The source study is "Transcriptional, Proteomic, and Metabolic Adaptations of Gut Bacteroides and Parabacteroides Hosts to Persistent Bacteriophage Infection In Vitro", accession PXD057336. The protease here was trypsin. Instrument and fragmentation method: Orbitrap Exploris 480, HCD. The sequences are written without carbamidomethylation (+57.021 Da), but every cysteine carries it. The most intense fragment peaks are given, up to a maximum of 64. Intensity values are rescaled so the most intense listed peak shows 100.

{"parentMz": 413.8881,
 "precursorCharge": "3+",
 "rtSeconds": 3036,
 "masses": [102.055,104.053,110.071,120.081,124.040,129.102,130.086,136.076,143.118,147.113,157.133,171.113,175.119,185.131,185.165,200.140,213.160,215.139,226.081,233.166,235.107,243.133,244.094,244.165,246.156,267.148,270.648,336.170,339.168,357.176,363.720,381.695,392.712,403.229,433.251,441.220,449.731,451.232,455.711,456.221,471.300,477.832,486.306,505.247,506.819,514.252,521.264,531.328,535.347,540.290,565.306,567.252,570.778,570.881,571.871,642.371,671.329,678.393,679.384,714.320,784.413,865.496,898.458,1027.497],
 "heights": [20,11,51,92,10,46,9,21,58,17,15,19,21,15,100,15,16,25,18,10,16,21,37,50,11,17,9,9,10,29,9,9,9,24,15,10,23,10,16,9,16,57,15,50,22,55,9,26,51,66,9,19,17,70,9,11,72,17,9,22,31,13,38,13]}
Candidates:
  VIENLMHREV: 99%
Molecular formula: C53H90N16O16S; Precursor mass error: -1.3 ppm; Share of listed intensity explained: 39%; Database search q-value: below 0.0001; Neutral mass: 1238.642 Da
Marked peaks: 403.229 (y3), 540.290 (y4), 270.648 (y4^2), 671.329 (y5), 336.170 (y5^2), 784.413 (y6), 392.712 (y6^2), 898.458 (y7), 449.731 (y7^2), 1027.497 (y8), 514.252 (y8^2), 213.160 (b2), 441.220 (y7-NH3^2), 505.247 (y8-H2O^2), 185.165 (a2), 339.168 (int(IEN-H2O)), 357.176 (int(IEN)), 102.055 (imm(E)), 104.053 (imm(M)), 110.071 (imm(H))